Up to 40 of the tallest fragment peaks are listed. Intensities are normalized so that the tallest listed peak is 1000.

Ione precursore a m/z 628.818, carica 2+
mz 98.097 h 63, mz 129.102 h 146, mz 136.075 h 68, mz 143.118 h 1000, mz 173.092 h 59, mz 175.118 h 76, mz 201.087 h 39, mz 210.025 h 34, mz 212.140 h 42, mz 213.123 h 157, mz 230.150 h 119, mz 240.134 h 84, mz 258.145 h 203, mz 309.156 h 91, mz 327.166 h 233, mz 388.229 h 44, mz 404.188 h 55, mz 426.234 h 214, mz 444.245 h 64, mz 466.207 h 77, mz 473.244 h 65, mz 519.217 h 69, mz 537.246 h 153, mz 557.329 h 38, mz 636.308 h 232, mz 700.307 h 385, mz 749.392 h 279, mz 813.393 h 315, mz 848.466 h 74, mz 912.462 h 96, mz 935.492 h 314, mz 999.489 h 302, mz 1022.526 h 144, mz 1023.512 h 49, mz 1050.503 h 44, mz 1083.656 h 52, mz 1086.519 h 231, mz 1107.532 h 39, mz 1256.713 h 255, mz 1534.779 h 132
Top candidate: [+57.0215]-LSSVLYASM[+15.9949]GR
Estimated probability: 85%
Not ruled out: -
Modified residues: carbamidomethylation on the N-terminus and oxidation on M9 | Chemical formula: C53H89N15O18S | Cleavages seen: 8 of 10 | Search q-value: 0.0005 | Measured neutral mass: 1255.621 Da
Fragment matches: imm Y at 136.08, a1 at 143.12, y1 at 175.12, a2 at 230.15, b2-H2O at 240.13, b2 at 258.15, b3-H2O at 327.17, b4-H2O at 426.23, b4 at 444.25, y4 at 466.21, y5-CH4SO at 473.24, y5 at 537.25, b5 at 557.33, y6-CH4SO at 636.31, y6 at 700.31, y7-CH4SO at 749.39, y7 at 813.39, y8-CH4SO at 848.47, y8 at 912.46, y9-CH4SO at 935.49, y9 at 999.49, y10-CH4SO at 1022.53, y10 at 1086.52

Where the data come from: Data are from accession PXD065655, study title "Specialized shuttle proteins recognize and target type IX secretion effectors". The biological material was derived from Flavobacterium johnsoniae. Sample details: strain: CJ1827 (streptomycin-resistant derivative of ATCC 17061); material: cell lysate; medium: Casitone Yeast Extract (CYE); extract: anti-GFP co-immunoprecipitation after DSSO cross-linking. Proteolysis was carried out with trypsin. These spectra were measured on Q Exactive Plus. Charge deconvolution was applied to those fragments whose charge was readable.